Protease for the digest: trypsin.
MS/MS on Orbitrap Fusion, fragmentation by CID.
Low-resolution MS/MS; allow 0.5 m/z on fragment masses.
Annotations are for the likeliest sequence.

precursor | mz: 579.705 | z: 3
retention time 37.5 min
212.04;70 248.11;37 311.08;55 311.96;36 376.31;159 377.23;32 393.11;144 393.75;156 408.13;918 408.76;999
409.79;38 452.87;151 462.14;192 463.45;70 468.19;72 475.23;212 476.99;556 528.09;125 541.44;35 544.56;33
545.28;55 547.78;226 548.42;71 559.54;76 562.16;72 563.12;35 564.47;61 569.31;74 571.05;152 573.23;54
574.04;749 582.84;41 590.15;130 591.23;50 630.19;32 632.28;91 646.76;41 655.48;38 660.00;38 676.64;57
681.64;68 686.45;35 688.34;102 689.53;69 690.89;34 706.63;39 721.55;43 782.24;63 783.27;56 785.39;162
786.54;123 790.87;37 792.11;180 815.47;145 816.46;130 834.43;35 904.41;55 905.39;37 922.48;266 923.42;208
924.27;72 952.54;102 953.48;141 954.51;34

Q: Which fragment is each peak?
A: 376.31 is y1 +K(tmt) | 475.23 is y2 +V | 688.34 is y4 +NV | 785.39 is y5 +P | 393.75 is y5++ | 922.48 is y6 +H | 462.14 is y6++ | 815.47 is b3 +(tmt)-K(tmt)LD | 408.76 is b3++ | 952.54 is b4 +H | 476.99 is b4++ | 632.28 is b7++ +PNV | 377.23 is y1 isotope

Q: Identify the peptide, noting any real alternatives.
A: (tmt)-K(tmt)LDHPNVVK(tmt) 99%